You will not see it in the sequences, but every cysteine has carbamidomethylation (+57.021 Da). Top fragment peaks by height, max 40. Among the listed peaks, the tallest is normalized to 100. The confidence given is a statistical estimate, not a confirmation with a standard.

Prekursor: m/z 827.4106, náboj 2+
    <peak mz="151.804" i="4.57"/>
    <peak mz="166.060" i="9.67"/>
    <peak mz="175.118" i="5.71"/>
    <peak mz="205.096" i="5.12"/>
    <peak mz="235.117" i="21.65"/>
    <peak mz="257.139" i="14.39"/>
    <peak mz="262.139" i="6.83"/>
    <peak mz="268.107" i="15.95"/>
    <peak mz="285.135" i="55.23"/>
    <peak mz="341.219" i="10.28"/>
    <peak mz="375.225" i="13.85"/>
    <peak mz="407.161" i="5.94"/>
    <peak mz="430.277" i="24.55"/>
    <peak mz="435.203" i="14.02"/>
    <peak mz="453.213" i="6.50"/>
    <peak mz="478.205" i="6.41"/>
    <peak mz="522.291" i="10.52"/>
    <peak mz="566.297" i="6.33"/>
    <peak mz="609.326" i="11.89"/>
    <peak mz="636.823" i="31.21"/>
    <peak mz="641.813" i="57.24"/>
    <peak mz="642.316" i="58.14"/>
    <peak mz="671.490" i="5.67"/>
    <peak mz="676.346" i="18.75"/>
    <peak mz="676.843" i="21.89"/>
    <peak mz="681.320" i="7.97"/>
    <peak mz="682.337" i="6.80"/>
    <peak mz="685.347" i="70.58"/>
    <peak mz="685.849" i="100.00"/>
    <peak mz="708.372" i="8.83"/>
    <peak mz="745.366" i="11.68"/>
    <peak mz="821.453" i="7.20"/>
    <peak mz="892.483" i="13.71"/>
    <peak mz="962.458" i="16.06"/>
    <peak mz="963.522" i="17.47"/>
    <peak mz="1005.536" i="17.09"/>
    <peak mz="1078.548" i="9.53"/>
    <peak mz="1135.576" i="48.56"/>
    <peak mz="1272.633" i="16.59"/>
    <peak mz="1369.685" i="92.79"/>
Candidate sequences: {"FHPHGDAAIYDALAR": "very high"}
Formula: C75H108N22O21; Calculated monoisotopic mass: 1652.8059 Da; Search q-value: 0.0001; Protein's organism: Ferrimicrobium acidiphilum
Peak annotations:
* 175.118 = y1+ +R
* 430.277 = y4+ +ALA
* 708.372 = y6+ +YD
* 821.453 = y7+ +I
* 892.483 = y8+ +A
* 963.522 = y9+ +A
* 1078.548 = y10+ +D
* 1135.576 = y11+ +G
* 1272.633 = y12+ +H
* 636.823 = y12++
* 1369.685 = y13+ +P
* 685.347 = y13++
* 285.135 = b2+ +FH
* 676.346 = y13-H2O++
* 745.366 = y14-NH3++
* 257.139 = a2+
* 235.117 = internal-HP
* 478.205 = internal-PHGDA
* 676.843 = y13-H2O++ M+1
* 685.849 = y13++ M+1

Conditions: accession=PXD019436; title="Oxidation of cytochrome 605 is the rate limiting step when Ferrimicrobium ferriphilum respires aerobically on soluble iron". Source organism: Ferrimicrobium acidiphilum DSM 19497. Sample conditions: strain: DSM 19497; material: cells. The digest was prepared with trypsin. For these measurements the instrument was Orbitrap Fusion and fragmentation was done by HCD.